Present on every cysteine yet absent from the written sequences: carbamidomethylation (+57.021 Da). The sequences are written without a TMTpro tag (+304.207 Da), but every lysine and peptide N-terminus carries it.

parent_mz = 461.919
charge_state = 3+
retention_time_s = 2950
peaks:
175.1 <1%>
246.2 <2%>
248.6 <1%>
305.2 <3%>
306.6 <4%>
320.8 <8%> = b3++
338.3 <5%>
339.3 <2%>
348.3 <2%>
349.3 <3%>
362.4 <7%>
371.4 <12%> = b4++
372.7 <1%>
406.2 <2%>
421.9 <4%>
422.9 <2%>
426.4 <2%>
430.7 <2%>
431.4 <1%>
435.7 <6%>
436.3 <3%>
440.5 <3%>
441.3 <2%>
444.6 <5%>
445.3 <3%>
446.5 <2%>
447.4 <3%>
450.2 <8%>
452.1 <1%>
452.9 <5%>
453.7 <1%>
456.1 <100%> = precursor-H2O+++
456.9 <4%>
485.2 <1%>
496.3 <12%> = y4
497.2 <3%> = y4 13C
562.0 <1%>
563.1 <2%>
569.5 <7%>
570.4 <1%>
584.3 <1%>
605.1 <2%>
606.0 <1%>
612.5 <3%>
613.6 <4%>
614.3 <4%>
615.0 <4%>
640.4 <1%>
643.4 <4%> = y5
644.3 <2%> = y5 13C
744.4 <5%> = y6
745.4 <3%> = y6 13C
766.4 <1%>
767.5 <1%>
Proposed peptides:
1) TPHTFPHSR (prob. 99%)
Modified residues: only the fixed ones; Protein match: Pericentriolar material 1 protein (PCM1, Q15154); Residues whose order the peaks leave open: T1-H3, P6-R9

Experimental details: Sample species: Homo sapiens. Biotin labeling (500 µM, 1 h), streptavidin pulldown, on-bead trypsin digestion, TMT10plex labeling, high-pH reversed-phase fractionation into 8 fractions; nano-LC C18 on Orbitrap Fusion with multinotch SPS-MS3; Proteome Discoverer 2.4. Sample details: strain: HEK293A; material: cells; extract: streptavidin pulldown of biotinylated proteins; multiplexed conditions: Galphaq(Q209L)-TurboID, Galphaq(wild type)-TurboID, TurboID-CaaX control. The sample was digested using trypsin. Instrument used: Orbitrap Fusion. Fragmentation used: CID. Expect fragment mass errors of up to 0.5 m/z.